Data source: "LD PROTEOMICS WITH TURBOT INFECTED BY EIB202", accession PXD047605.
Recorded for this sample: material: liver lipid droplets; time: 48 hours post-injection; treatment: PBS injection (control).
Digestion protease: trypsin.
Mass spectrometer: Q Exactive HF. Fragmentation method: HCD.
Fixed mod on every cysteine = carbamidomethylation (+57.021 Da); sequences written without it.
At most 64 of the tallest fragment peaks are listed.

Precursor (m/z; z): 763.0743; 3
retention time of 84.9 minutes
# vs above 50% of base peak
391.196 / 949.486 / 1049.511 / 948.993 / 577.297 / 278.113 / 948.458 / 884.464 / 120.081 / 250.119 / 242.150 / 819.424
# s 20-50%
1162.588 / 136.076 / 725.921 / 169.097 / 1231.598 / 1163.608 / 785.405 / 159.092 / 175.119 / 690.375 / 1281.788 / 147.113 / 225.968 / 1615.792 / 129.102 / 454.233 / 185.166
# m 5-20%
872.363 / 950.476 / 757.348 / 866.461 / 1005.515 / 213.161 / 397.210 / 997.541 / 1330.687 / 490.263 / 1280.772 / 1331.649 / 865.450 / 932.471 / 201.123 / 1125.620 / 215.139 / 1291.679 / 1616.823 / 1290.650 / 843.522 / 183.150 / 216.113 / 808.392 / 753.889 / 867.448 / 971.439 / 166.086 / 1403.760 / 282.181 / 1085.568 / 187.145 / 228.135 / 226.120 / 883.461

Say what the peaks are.
* 175.119 = y1 +R
* 391.196 = y3 +SE
* 490.263 = y4 +V
* 577.297 = y5 +S
* 690.375 = y6 +L
* 819.424 = y7 +E
* 948.458 = y8 +E
* 1049.511 = y9 +T
* 1162.588 = y10 +L
* 1290.650 = y11 +Q
* 1403.760 = y12 +L
* 242.150 = b2 +IQ
* 785.405 = b7
* 884.464 = b8 +V
* 997.541 = b9 +L
* 1125.620 = b10 +Q
* 866.461 = b8-H2O
* 867.448 = b8-NH3

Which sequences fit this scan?
IQTLEAEVLQLTEELSVSER
How sure: 99%

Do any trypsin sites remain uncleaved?
Zero.